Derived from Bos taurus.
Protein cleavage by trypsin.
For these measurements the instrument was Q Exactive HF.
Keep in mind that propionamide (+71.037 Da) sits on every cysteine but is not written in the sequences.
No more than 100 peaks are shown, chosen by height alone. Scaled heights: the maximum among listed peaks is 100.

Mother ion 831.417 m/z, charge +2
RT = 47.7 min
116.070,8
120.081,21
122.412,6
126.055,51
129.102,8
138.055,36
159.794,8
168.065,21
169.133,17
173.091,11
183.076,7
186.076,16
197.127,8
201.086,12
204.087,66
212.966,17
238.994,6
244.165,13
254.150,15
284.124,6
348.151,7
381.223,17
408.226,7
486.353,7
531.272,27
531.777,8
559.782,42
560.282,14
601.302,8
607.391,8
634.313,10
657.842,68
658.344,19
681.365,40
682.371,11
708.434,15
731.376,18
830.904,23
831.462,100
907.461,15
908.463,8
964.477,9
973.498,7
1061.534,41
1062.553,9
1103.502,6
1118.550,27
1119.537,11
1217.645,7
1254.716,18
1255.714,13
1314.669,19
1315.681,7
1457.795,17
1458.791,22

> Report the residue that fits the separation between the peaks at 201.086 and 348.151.
Difference 147.065, in line with phenylalanine (F) (residue mass 147.068).

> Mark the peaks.
681.37 -> y7; 907.46 -> y9 +PE; 964.48 -> y10 +G; 1061.53 -> y11 +P; 531.27 -> y11++; 1118.55 -> y12 +G; 559.78 -> y12++; 1314.67 -> y14 +PV; 657.84 -> y14++; 731.38 -> y15++ +F; 201.09 -> b2 +EA; 348.15 -> b3 +F; 601.30 -> b6 +PVG; 183.08 -> b2-H2O; 173.09 -> a2; 169.13 -> internal-PV-CO; 197.13 -> internal-PV; 254.15 -> internal-PVG; 284.12 -> internal-GPE; 408.23 -> internal-PVGPG; 120.08 -> F immonium; 531.78 -> y11++ isotope; 560.28 -> y12++ isotope; 658.34 -> y14++ isotope; 682.37 -> y7 isotope; 908.46 -> y9 isotope; 1315.68 -> y14 isotope

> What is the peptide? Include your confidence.
EAFPVGPGPEPGPPASR
How sure: very high, 99%

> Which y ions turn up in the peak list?
y7, y9, y10, y11, y12, y14 and y15.

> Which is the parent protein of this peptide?
ARVCF delta catenin family member (ARVCF, A0A3Q1LPQ8), residues 242 to 258.